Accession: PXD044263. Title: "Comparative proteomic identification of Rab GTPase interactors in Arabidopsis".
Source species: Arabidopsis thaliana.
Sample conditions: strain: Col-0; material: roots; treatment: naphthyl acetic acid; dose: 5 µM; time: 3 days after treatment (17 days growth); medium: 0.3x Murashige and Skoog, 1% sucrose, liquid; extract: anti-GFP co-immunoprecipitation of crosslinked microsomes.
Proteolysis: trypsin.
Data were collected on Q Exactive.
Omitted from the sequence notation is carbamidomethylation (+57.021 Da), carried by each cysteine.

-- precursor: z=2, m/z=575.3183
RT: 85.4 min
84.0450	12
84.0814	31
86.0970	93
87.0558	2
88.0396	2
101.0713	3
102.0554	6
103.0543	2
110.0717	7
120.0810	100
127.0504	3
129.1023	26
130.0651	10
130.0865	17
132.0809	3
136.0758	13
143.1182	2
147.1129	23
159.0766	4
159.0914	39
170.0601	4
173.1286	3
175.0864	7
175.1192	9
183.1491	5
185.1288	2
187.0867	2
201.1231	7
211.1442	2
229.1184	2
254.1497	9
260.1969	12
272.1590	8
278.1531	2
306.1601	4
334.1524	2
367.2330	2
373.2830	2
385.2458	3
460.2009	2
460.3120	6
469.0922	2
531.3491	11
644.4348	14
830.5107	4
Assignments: y(1) +K 147.1129 | y(2) +L 260.1969 | y(3) +L 373.2830 | y(4) +S 460.3120 | y(5) +A 531.3491 | y(6) +L 644.4348 | y(7) +W 830.5107 | y(1)-18 129.1023 | y(1)-17 130.0865 | internal-AS 159.0766 | internal-SL-28 173.1286 | internal-LA 185.1288 | internal-SL 201.1231 | internal-LAS-18 254.1497 | internal-LAS 272.1590 | internal-FW-28 306.1601 | internal-FW 334.1524 | internal-LASL 385.2458 | immonium K-17 84.0814 | immonium L/I 86.0970 | immonium D 88.0396 | immonium F 120.0810 | immonium W 159.0914
Possible peptides:
1. GDFWLASLLK 0.99
Modified residues: none; Calculated mass: 1148.6230 Da; Explained intensity: 81%; Observed mass: 1148.622 Da; Order taken from the database: G1-F3